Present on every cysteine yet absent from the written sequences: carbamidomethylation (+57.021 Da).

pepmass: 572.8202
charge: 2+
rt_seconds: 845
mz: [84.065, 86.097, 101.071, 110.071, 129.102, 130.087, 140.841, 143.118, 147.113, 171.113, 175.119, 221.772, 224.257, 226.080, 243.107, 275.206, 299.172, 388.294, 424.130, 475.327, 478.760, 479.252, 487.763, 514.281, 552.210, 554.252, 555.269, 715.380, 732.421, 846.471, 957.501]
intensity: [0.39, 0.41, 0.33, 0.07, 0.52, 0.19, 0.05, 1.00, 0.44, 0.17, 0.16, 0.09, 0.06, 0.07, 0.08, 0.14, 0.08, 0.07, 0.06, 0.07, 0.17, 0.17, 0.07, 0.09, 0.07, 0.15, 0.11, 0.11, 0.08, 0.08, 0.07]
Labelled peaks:
147.11  y1 +K
275.21  y2 +K
388.29  y3 +L
475.33  y4 +S
732.42  y6 +QE
846.47  y7 +N
487.76  y8++ +Q
171.11  b2 +GI
299.17  b3 +Q
129.10  y1-H2O
130.09  y1-NH3
957.50  y8-NH3
478.76  y8-H2O++
479.25  y8-NH3++
143.12  a2
243.11  int. QN
86.10  immonium L/I
101.07  immonium Q
Proposed peptide: GIQNQESLKK
How sure: very high, 99%
Modified residues: none
Chemical formula: C48H85N15O17
Intensity explained: 74%
Measured neutral mass: 1143.626 Da
Order taken from the database: G1-I2, Q5-E6

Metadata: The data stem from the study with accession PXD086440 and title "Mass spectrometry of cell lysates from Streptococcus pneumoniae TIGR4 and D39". Species listed for the study: Streptococcus pneumoniae TIGR4 and Streptococcus pneumoniae D39. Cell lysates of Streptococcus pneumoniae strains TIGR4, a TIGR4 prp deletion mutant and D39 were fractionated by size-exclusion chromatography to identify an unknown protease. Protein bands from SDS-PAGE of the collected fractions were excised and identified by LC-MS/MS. Sample conditions: strain: TIGR4; genotype: wild type; material: cell lysate; extract: size-exclusion fractions 4-5, >10 kDa, SDS-PAGE band. Digestion of the proteins employed trypsin. Spectra from Q Exactive HF.